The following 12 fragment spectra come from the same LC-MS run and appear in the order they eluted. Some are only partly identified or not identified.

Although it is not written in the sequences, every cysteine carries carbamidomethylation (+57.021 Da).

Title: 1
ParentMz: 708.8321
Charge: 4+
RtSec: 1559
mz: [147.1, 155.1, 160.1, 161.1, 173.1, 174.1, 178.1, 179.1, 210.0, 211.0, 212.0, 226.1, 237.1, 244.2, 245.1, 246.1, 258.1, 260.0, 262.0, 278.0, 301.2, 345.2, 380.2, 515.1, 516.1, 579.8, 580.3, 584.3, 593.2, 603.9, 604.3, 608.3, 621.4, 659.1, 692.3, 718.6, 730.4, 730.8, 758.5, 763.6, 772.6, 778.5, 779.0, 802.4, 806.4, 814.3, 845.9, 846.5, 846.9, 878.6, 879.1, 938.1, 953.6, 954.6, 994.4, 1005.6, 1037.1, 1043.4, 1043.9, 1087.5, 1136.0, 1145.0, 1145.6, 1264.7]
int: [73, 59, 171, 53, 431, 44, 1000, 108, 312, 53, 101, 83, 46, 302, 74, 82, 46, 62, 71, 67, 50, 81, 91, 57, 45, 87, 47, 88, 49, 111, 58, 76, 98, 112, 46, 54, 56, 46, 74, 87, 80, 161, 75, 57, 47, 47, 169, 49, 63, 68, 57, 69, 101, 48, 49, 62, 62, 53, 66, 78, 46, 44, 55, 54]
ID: unidentified
Measured neutral mass: 2831.299 Da

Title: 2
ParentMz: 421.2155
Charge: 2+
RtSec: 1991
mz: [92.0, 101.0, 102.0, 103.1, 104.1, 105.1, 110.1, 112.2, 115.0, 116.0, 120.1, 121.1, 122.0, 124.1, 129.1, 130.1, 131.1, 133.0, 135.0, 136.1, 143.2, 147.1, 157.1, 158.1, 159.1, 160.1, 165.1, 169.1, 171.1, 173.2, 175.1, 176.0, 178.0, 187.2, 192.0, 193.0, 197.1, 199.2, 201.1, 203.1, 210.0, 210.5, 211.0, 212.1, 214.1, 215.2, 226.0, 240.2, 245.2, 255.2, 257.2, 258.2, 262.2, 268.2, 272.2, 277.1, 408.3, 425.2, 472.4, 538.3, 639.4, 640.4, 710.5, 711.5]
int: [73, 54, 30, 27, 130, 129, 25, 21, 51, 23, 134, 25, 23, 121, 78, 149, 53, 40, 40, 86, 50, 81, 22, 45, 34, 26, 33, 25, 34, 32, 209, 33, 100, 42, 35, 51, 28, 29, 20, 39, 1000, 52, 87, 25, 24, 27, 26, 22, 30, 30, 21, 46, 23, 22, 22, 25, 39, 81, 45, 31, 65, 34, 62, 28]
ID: MATLYSR
Est. probability: 95%
Next best: none
Formula: C36H60N10O11S | Measured neutral mass: 840.416 Da
Labelled peaks:
136.1,imm Y
158.1,y1-NH3
175.1,y1 or a2
203.1,b2
245.2,y2-NH3
262.2,y2
408.3,y3-NH3
425.2,y3
538.3,y4
710.5,y6
711.5,y6+i

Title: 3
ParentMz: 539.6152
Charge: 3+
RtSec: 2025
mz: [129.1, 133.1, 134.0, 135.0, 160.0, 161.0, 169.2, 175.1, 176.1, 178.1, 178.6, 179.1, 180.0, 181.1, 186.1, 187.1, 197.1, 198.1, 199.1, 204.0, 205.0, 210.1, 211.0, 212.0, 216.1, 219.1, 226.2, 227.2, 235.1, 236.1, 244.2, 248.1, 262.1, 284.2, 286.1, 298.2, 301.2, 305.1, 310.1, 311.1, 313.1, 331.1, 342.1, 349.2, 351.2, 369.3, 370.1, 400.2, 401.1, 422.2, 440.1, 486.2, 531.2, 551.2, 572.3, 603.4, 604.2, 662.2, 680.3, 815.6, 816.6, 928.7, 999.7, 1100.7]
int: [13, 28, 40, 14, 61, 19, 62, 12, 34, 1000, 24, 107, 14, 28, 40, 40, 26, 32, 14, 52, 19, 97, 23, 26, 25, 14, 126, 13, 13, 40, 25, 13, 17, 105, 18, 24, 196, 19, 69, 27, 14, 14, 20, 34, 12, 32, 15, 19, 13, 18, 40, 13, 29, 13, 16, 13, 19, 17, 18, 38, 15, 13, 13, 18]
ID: no reliable match
Measured neutral mass: 1615.824 Da

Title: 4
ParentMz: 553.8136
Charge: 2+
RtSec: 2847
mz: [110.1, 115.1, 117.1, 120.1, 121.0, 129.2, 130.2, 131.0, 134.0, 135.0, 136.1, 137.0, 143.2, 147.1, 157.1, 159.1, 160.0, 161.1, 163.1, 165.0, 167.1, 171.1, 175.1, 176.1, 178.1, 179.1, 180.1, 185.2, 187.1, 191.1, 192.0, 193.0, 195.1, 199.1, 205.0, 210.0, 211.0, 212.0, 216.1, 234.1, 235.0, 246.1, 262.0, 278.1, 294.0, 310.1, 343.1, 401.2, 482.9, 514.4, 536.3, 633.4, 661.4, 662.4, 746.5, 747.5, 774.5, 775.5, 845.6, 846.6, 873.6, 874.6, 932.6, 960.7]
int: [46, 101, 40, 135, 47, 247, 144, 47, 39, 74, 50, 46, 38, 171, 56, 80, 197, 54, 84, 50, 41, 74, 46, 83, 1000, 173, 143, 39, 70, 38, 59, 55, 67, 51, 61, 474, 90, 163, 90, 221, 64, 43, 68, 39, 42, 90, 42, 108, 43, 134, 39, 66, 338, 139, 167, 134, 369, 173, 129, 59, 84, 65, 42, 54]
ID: REDLFIVSK
Est. probability: 90%
Next best: none
Formula: C50H83N13O15 | Measured neutral mass: 1105.613 Da
Labelled peaks:
120.1,imm F
129.2,a1 or y1-H2O
147.1,y1
216.1,y2-H2O
234.1,y2
401.2,b3
514.4,b4
633.4,a5
661.4,b5
662.4,b5+i
774.5,b6
775.5,b6+i
845.6,a7
873.6,b7
960.7,b8

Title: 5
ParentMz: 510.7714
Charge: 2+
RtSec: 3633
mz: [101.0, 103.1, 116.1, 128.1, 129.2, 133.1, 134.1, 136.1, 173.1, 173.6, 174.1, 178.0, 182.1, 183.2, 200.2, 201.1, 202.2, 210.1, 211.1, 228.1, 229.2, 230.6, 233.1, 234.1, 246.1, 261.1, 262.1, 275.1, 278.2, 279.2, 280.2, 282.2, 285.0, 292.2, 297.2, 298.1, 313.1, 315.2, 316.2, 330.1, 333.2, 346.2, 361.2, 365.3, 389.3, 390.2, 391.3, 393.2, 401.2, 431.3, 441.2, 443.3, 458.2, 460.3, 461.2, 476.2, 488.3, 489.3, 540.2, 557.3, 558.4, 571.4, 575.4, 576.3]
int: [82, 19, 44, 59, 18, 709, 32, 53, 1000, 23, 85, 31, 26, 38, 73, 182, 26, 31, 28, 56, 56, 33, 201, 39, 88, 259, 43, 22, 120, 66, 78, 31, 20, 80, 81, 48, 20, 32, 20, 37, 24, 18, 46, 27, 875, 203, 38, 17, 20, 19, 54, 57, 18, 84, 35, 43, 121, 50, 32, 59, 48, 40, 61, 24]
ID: not identified
Measured neutral mass: 1019.528 Da

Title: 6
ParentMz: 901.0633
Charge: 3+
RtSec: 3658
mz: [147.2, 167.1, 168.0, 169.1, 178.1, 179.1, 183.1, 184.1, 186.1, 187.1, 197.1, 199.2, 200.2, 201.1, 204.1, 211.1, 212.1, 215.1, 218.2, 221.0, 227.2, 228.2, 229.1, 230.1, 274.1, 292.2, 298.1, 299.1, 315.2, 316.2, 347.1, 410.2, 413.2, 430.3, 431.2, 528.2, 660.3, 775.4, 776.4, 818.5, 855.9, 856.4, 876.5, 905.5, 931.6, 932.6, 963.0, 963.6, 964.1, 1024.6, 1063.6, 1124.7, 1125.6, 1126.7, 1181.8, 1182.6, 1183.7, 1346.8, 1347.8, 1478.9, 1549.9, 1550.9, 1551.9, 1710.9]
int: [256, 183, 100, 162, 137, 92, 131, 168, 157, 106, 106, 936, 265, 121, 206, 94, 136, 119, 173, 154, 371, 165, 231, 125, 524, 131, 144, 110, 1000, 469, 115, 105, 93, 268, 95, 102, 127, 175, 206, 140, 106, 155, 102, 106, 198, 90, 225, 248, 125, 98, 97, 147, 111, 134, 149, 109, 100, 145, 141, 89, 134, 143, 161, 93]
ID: no peptide assigned
Measured neutral mass: 2700.168 Da

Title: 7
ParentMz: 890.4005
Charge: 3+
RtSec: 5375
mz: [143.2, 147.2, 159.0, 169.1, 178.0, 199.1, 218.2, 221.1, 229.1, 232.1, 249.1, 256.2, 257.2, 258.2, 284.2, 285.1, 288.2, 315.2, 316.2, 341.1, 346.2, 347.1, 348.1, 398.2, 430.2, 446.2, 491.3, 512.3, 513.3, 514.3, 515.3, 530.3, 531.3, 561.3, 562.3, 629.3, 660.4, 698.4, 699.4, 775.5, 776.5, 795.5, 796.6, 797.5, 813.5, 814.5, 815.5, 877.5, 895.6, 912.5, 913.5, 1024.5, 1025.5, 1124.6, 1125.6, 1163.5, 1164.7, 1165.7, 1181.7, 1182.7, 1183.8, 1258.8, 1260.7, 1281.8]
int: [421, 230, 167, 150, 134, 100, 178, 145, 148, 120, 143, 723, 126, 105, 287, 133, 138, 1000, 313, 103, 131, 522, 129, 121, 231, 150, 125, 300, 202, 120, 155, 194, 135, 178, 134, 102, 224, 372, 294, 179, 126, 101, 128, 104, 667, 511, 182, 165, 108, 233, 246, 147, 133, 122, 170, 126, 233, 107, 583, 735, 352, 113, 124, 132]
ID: not identified
Measured neutral mass: 2668.180 Da

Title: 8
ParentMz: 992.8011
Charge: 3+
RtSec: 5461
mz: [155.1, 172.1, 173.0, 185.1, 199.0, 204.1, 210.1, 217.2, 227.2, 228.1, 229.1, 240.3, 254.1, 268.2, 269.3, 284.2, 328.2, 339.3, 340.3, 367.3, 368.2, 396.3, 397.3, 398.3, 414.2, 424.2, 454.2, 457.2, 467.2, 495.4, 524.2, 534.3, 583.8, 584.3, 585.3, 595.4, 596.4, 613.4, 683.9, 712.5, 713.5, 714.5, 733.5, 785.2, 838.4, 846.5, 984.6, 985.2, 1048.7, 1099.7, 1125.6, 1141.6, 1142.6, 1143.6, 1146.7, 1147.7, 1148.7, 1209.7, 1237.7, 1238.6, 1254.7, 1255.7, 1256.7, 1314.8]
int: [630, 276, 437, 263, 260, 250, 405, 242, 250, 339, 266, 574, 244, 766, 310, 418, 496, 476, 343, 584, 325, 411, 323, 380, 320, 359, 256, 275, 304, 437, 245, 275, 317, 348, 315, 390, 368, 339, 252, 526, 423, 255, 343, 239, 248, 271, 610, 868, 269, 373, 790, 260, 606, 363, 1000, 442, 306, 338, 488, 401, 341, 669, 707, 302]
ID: no confident match
Measured neutral mass: 2975.381 Da

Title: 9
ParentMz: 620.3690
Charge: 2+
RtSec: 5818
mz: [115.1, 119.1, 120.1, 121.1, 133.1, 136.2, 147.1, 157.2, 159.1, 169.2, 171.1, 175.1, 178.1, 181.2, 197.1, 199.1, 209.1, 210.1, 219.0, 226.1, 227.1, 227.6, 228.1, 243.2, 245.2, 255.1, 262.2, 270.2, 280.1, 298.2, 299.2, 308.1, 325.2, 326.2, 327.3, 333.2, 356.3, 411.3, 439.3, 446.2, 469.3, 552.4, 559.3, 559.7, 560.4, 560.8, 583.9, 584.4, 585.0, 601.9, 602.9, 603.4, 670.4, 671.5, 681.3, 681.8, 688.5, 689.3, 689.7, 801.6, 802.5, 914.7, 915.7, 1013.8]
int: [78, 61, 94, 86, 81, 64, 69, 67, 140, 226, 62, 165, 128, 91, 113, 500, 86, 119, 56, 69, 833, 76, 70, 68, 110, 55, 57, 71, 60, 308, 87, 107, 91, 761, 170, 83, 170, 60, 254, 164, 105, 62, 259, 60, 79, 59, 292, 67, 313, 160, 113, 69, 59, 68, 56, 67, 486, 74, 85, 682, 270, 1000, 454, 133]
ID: unknown
Measured neutral mass: 1238.723 Da

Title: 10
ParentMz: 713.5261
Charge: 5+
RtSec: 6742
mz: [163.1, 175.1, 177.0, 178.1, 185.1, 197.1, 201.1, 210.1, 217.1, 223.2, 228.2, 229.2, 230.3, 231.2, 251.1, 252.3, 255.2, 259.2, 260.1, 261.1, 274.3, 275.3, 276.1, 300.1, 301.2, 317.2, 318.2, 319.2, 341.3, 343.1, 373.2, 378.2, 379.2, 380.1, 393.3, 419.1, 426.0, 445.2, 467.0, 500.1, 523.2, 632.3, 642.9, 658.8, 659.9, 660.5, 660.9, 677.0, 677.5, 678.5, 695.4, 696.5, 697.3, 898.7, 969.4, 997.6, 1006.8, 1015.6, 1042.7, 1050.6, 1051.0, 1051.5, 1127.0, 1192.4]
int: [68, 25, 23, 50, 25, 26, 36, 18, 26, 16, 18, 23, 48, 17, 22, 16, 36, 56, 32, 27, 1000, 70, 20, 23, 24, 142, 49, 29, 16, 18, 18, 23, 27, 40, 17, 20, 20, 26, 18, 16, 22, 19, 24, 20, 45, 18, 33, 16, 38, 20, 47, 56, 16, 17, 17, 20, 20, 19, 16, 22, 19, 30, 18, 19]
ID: no confident match
Measured neutral mass: 3562.594 Da

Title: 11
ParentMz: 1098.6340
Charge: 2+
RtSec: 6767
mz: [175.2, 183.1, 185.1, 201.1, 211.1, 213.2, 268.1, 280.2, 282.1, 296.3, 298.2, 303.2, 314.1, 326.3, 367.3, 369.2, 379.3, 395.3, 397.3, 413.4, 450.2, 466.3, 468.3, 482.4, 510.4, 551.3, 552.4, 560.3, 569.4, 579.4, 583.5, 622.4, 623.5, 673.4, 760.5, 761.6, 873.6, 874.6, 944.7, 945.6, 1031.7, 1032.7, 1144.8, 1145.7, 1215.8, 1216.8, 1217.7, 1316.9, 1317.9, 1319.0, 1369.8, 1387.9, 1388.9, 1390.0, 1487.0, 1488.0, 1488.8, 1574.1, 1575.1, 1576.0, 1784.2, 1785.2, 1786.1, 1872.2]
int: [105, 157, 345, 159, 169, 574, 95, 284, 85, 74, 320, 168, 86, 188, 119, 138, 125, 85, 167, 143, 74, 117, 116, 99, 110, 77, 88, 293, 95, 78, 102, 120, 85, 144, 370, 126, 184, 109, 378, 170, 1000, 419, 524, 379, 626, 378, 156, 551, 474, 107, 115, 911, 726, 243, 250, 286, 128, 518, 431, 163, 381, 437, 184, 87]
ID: unidentified
Measured neutral mass: 2195.253 Da

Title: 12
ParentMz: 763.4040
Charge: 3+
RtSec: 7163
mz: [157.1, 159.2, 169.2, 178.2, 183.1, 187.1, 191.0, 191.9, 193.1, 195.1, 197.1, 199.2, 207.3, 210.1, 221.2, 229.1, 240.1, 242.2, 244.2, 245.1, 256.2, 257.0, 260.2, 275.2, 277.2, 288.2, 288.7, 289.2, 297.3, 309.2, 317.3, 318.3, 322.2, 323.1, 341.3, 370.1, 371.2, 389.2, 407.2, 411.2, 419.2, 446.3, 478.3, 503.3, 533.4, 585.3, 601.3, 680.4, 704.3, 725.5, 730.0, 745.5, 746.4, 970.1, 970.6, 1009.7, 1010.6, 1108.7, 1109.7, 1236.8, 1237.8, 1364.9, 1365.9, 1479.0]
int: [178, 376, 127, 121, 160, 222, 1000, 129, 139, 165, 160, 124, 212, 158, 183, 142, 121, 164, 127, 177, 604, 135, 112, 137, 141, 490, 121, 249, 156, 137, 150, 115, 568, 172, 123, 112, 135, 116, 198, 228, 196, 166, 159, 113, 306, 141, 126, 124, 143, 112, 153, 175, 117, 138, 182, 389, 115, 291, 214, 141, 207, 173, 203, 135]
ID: unidentified
Measured neutral mass: 2287.190 Da

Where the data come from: The protease used was trypsin. Dissociation method: HCD. Fragments were measured at unit resolution, so match them within 0.5 m/z.